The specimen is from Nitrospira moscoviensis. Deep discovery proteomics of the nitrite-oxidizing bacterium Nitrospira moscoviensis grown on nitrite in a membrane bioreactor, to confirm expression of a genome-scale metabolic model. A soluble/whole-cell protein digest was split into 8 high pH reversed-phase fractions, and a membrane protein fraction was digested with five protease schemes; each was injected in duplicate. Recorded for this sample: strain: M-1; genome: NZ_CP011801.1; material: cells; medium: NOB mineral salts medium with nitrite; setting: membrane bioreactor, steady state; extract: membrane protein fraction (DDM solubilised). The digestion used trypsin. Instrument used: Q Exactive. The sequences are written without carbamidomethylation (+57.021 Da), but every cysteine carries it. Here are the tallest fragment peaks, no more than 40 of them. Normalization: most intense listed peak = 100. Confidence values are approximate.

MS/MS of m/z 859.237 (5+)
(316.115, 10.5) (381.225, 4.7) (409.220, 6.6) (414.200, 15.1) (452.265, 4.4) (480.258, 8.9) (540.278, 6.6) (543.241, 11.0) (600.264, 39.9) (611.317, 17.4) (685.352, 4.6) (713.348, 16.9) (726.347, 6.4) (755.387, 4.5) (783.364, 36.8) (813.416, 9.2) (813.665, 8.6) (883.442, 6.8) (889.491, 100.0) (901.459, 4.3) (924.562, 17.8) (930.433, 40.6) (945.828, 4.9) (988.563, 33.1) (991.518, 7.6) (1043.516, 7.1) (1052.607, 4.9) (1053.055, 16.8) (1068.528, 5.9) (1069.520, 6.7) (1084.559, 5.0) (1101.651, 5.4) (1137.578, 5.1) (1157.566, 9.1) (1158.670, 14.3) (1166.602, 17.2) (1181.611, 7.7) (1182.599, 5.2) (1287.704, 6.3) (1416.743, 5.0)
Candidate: LASHAGFAQAQVSLWDRVAVTGGIRQDHYNIFGDATTYR
Estimated confidence: highly likely
Modified residues: none
Bond coverage: 14 of 38
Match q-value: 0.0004
Precursor neutral mass: 4291.149 Da
Order taken from the database: L1-H4, G6-A8, A10-V12, S13-D27, T36-R39
Peak assignments:
(316.115, 10.5) [n/a] (381.225, 4.7) [a4] (409.220, 6.6) [b4] (414.200, 15.1) [n/a] (452.265, 4.4) [a5] (480.258, 8.9) [b5] (540.278, 6.6) [y4] (543.241, 11.0) [n/a] (600.264, 39.9) [n/a] (611.317, 17.4) [y5] (685.352, 4.6) [n/a] (713.348, 16.9) [n/a] (726.347, 6.4) [y6] (755.387, 4.5) [b8] (783.364, 36.8) [y7] (813.416, 9.2) [n/a] (813.665, 8.6) [n/a] (883.442, 6.8) [b9] (889.491, 100.0) [n/a] (901.459, 4.3) [n/a] (924.562, 17.8) [n/a] (930.433, 40.6) [y8] (945.828, 4.9) [b27^3] (988.563, 33.1) [n/a] (991.518, 7.6) [b28^3] (1043.516, 7.1) [y9] (1052.607, 4.9) [n/a] (1053.055, 16.8) [n/a] (1068.528, 5.9) [n/a] (1069.520, 6.7) [n/a] (1084.559, 5.0) [n/a] (1101.651, 5.4) [n/a] (1137.578, 5.1) [n/a] (1157.566, 9.1) [y10] (1158.670, 14.3) [n/a] (1166.602, 17.2) [n/a] (1181.611, 7.7) [b12] (1182.599, 5.2) [n/a] (1287.704, 6.3) [b25-18^2] (1416.743, 5.0) [n/a]